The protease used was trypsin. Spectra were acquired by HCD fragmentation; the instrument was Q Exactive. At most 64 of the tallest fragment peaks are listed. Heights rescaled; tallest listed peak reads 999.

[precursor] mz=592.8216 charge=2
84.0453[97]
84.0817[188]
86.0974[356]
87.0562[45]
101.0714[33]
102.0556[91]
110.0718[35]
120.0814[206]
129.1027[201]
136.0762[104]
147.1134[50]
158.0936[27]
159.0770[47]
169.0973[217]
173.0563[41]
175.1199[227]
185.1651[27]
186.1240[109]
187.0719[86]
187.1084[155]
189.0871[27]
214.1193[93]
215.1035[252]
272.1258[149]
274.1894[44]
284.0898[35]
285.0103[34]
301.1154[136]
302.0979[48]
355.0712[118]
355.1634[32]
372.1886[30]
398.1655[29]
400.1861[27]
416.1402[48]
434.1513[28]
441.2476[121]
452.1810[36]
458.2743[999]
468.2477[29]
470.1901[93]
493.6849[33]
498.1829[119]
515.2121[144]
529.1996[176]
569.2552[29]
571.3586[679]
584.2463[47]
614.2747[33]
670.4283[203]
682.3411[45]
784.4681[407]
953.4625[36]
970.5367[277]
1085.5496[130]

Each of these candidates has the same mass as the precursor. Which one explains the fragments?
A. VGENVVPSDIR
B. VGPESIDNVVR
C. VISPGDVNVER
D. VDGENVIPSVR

Candidate D. Tally of matched b and y ions: 3 for A, 3 for B, 2 for C and 11 for D.

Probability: 99%
Peaks accounted for: 84.0453 (imm E-H2O), 86.0974 (imm L/I), 87.0562 (imm N), 102.0556 (imm E), 158.0936 (y1-NH3), 159.0770 (int. GE-CO), 173.0563 (int. DG), 175.1199 (y1), 186.1240 (int. NV-CO), 187.0719 (int. GE), 187.1084 (a2), 214.1193 (int. NV), 215.1035 (b2), 272.1258 (b3), 274.1894 (y2), 284.0898 (int. DGE-H2O), 301.1154 (int. GEN), 302.0979 (int. DGE), 400.1861 (int. GENV), 416.1402 (int. DGEN), 441.2476 (y4-NH3), 458.2743 (y4), 498.1829 (b5-NH3), 515.2121 (b5), 571.3586 (y5), 614.2747 (b6), 670.4283 (y6), 784.4681 (y7), 970.5367 (y9)